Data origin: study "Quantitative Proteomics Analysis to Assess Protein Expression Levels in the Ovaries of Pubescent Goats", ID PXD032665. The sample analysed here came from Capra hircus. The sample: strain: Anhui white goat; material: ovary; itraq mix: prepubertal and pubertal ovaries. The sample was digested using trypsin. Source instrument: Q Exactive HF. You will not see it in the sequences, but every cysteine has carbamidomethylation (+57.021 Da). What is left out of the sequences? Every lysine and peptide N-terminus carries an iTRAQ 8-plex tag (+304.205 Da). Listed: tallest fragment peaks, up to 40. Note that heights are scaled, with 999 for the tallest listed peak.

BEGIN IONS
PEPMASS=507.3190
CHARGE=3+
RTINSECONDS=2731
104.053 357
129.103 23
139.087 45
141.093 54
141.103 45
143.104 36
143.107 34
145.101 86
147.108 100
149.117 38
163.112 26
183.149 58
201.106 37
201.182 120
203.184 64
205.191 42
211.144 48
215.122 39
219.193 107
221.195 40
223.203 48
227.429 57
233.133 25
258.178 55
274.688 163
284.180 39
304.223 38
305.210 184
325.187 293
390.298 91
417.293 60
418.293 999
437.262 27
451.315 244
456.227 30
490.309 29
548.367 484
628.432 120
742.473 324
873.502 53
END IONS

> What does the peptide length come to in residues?
It has 8 residues.

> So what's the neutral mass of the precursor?
A neutral mass of 1518.935 Da follows from (m/z − 1.00728) × 3.

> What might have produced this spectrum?
IPLNMVPK
Reliability: 0.99

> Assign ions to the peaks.
104.053 -> immonium M, 183.149 -> int. PL-CO, 211.144 -> int. PL, 274.688 -> y2++, 305.210 -> tag ion, 325.187 -> int. PLN, 390.298 -> a1+, 418.293 -> b1+, 451.315 -> y1+, 456.227 -> int. PLNM, 548.367 -> y2+, 628.432 -> b3+, 742.473 -> b4+, 873.502 -> b5+

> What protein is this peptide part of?
Complement C5 (A0A8C2PES8), residues 963 to 970 (shared; other genes: 1).